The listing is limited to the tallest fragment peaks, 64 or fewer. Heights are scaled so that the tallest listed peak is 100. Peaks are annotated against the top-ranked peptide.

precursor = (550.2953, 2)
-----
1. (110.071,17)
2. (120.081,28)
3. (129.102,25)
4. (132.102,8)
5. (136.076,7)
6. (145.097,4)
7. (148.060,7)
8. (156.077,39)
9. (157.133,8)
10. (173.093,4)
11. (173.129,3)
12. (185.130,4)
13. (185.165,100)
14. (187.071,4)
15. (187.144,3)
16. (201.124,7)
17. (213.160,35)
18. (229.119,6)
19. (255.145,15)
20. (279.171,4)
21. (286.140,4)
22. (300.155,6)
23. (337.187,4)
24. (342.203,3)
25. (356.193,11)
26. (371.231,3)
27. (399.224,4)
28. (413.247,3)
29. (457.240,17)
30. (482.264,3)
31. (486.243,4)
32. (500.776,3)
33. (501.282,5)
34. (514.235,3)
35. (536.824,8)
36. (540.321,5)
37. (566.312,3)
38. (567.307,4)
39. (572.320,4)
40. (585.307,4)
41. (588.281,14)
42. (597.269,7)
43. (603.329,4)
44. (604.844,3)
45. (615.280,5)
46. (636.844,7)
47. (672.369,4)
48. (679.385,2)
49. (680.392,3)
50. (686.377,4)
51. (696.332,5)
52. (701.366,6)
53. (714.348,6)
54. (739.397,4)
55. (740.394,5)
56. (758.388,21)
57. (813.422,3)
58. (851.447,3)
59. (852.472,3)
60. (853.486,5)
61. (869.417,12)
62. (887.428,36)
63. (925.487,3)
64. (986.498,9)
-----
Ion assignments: a2 185.17 | y1 156.08 | y8 887.43 | b2 213.16 | y7 758.39 | Imm-H 110.07 | y4 457.24 | y2 255.15 | y5 588.28 | y8-18 869.42 | y3 356.19 | y9 986.50 | int TV 201.12 | int VE 229.12 | y6 701.37 | int EGL 300.16 | b4 399.22 | int VEG 286.14 | int EG 187.07 | int TV-28 173.13 | a4 371.23 | b3 342.20
Sequences that fit:
1. IVEGLMTTVH, probability 0.99
Calculated mass: 1098.5743 Da | Precursor error: +1.6 ppm | Share of listed intensity explained: 62% | Bonds covered: 9 of 9 | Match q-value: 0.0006 | Residues whose order the peaks leave open: none

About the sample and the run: Species in the dataset: Escherichia coli and Homo sapiens. A549 cells infected with Salmonella enterica; MAPP proteasome-peptide isolation, proteasome pull-down and whole-cell extract; trypsin digestion for shotgun; label-free LC-MS/MS on Orbitrap Exploris 480. Digestion: none; peptides measured without protease treatment. Measured on Orbitrap Exploris 480 (HCD).